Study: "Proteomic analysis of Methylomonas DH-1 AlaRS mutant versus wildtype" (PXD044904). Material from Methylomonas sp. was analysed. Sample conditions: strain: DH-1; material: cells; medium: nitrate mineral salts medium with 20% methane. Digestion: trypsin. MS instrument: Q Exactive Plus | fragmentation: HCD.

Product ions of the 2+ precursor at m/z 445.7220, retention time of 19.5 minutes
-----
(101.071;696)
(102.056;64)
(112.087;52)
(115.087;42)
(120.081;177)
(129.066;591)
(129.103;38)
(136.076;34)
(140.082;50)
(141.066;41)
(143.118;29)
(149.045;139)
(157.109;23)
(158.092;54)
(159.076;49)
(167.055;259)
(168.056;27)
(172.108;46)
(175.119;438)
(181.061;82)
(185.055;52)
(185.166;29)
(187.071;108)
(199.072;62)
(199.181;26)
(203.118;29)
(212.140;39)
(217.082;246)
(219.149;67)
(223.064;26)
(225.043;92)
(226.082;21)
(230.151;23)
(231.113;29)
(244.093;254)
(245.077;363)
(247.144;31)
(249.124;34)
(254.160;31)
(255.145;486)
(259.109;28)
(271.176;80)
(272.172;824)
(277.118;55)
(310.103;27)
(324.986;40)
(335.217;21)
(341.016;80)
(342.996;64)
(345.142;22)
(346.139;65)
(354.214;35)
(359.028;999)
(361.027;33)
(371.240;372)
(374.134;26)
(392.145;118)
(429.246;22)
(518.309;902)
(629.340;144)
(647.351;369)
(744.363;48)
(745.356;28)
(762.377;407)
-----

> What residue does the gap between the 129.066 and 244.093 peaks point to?
Observed 115.027, residue mass 115.027, matched to aspartate (D).

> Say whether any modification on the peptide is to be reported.
Nope.

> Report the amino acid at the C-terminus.
Arginine, written R.

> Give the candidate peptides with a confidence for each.
GADEFVPR
Confidence in the match: confident, 99%

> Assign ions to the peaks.
ion	m/z
y4	518.31
y2	272.17
a2	101.07
b2	129.07
y2-NH3	255.15
y1	175.12
y6	762.38
y3	371.24
y5	647.35
internal DE	245.08
b3	244.09
internal DE-CO	217.08
imm(F)	120.08
y5-H2O	629.34
internal DEF	392.15
internal AD	187.07
internal FV-CO	219.15
imm(E)	102.06
internal EF	277.12
y1-NH3	158.09
imm(R-NH3)	112.09
internal AD-CO	159.08
y6-H2O	744.36
y3-NH3	354.21
internal EF-CO	249.12
internal FV	247.14
y2-H2O	254.16
internal EF-H2O	259.11
y6-NH3	745.36
internal DEF-H2O	374.13
y1-H2O	157.11
b3-H2O	226.08

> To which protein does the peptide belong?
DNA-directed RNA polymerase subunit omega (rpoZ, A0A291IIE0, Methylomonas koyamae), residues 33 to 40.

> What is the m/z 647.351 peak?
You are looking at y5 at m/z 647.351, which corresponds to the last 5 residues (EFVPR), charge 1+.

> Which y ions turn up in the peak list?
y1, y2, y3, y4, y5 and y6.